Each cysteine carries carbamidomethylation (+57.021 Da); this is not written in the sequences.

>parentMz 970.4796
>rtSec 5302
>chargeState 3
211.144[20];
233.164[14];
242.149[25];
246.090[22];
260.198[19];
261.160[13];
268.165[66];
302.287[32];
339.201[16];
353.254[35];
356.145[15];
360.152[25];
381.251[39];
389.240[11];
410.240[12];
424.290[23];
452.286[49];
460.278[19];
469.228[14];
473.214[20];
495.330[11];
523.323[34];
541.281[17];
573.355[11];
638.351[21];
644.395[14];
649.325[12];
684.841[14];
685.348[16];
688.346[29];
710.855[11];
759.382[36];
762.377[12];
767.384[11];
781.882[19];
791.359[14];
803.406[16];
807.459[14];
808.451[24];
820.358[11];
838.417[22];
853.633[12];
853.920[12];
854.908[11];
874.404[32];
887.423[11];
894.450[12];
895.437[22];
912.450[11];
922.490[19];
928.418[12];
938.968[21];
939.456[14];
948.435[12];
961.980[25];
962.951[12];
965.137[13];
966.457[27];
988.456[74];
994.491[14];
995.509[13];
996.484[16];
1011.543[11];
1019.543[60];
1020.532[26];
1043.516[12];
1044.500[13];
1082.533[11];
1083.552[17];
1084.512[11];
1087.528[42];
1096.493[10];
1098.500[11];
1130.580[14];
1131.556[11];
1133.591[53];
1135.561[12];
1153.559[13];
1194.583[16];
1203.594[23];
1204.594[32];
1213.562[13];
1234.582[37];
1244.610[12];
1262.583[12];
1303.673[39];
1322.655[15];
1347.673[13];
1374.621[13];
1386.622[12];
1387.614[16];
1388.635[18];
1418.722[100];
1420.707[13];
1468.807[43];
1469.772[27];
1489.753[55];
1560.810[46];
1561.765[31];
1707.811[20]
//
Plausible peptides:
  NDKDFAEKLAAPFDLFVNDAFGTAHR, high, 90%
Modifications: none | Elemental formula: C132H193N35O40 | Calculated monoisotopic mass: 2908.4144 Da | Error: +0.9 ppm | Intensity explained: 21% | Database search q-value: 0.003 | Species: Ectocarpus siliculosus | Neutral mass: 2908.417 Da | Order not fixed by the main ion series: N1-E7, L9-A11, P12-D14, T23-R26
Fragment assignments: 541.281 y5, 688.346 y6, 759.382 y7, 781.882 b14^2, 820.358 b7, 838.417 b15^2, 853.920 y15^2, 874.404 y8, 948.435 b8, 988.456 y9, 1043.516 b9-18, 1044.500 b9-17, 1087.528 y10, 1203.594 b11, 1204.594 b22-18^2, 1213.562 b22^2, 1234.582 y11, 1347.673 y12

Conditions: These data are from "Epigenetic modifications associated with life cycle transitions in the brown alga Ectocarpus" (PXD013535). Source organism: Ectocarpus siliculosus. Sample conditions: strain: Ec32; material: histones from isolated nuclei; extract: acid-extracted histones, SDS-PAGE gel band, protease digest. Peptides were produced with trypsin as the protease. Instrument used: Q Exactive HF-X. Fragmentation used: HCD.